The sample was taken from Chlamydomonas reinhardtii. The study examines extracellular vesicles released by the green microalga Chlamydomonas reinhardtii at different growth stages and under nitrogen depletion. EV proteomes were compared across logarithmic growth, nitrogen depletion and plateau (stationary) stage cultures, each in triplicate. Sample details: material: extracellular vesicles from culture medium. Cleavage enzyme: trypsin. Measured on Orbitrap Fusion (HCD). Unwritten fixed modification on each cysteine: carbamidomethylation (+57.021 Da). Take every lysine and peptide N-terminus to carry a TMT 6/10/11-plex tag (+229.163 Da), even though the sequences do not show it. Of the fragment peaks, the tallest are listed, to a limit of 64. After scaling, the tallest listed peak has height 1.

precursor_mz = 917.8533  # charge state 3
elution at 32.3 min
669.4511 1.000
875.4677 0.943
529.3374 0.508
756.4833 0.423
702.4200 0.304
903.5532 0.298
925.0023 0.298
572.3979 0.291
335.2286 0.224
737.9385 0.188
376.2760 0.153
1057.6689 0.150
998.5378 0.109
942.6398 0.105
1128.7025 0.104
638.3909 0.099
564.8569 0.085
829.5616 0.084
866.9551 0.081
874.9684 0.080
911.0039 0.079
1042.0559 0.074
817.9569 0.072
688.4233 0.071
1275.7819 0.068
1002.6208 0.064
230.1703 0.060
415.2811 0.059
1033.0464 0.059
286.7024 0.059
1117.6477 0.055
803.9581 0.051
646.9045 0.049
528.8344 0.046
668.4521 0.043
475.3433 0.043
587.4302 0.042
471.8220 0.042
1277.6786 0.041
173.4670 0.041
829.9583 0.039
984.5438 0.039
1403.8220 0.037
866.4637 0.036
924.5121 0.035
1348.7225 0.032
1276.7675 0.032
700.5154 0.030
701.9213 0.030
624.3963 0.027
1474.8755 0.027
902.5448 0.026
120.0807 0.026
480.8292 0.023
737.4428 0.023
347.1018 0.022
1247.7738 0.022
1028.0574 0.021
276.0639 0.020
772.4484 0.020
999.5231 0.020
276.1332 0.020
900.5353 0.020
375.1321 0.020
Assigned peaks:
376.2760  y1 +K
475.3433  y2 +V
572.3979  y3 +P
286.7024  y3^2+
669.4511  y4 +P
335.2286  y4^2+
756.4833  y5 +S
903.5532  y6 +F
1002.6208  y7 +V
1117.6477  y8 +D
1277.6786  y9 +C
1348.7225  y10 +A
587.4302  b1 +K
700.5154  b2 +I
829.5616  b3 +E
415.2811  b3^2+
942.6398  b4 +I
471.8220  b4^2+
1057.6689  b5 +N[+0.9840]
529.3374  b5^2+
1128.7025  b6 +A
564.8569  b6^2+
1275.7819  b7 +F
638.3909  b7^2+
1403.8220  b8 +Q
702.4200  b8^2+
1474.8755  b9 +A
737.9385  b9^2+
817.9569  b10^2+ +C
875.4677  b11^2+ +D
925.0023  b12^2+ +V
998.5378  b13^2+ +F
1042.0559  b14^2+ +S
866.4637  b11-H2O^2+
866.9551  b11-NH3^2+
1033.0464  b14-H2O^2+
1247.7738  a7
276.0639  CD internal
276.1332  FQ internal
347.1018  ACD internal
375.1321  CDV internal
120.0807  F immonium
230.1703  cleaved tag
Best candidate: KIEIN[+0.9840]AFQACDVFSPPVK
Posterior probability: 99%
Also possible: -
PTMs: deamidation on N5
Chemical formula: C118[13C]12H206N25[15N]3O34S
Calculated monoisotopic mass: 2750.5286 Da
Mass error: +3.5 ppm
Bond coverage: 17 of 17
Order taken from the database: none